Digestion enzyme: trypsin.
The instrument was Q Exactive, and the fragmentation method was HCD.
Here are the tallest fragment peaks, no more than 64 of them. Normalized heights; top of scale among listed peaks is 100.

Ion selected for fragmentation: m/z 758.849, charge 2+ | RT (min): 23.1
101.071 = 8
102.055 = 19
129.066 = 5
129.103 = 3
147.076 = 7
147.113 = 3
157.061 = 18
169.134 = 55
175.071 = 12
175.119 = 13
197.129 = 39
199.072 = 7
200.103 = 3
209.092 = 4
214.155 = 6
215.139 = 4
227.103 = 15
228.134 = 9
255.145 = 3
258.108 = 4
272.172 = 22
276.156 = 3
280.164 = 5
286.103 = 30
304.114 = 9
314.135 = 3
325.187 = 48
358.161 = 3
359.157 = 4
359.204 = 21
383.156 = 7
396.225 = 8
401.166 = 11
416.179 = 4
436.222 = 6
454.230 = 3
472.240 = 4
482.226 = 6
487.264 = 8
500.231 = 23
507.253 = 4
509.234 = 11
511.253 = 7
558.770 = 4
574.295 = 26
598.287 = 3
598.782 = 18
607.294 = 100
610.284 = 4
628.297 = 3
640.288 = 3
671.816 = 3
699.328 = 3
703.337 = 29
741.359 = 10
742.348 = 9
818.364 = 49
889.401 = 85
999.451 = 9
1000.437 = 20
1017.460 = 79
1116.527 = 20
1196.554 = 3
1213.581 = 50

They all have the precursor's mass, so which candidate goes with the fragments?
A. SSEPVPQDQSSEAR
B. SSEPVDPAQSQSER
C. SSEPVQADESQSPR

C - SSEPVQADESQSPR. Matches among the b and y ions: 12 for A, 12 for B and 21 for C.

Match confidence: high, 99%
Peak identities: 101.071 (Q immonium), 102.055 (E immonium), 147.076 (a2), 157.061 (b2-H2O), 169.134 (int. PV-CO), 175.071 (b2), 175.119 (y1), 197.129 (int. PV), 200.103 (int. QA), 209.092 (int. EP-H2O), 227.103 (int. EP), 228.134 (int. VQ), 255.145 (y2-NH3), 272.172 (y2), 286.103 (b3-H2O), 304.114 (b3), 314.135 (int. SEP), 325.187 (int. PVQ), 359.204 (y3), 383.156 (b4-H2O), 396.225 (int. PVQA), 401.166 (b4), 454.230 (int. EPVQ), 472.240 (a5), 482.226 (b5-H2O), 487.264 (y4), 500.231 (b5), 509.234 (y9(2+)), 511.253 (int. PVQAD), 558.770 (y10(2+)), 574.295 (y5), 598.287 (y11-H2O(2+)), 598.782 (y11-NH3(2+)), 607.294 (y11(2+)), 610.284 (b6-H2O), 628.297 (b6), 671.816 (y12(2+)), 699.328 (b7), 703.337 (y6), 818.364 (y7), 889.401 (y8), 999.451 (y9-H2O), 1000.437 (y9-NH3), 1017.460 (y9), 1116.527 (y10), 1196.554 (y11-NH3), 1213.581 (y11)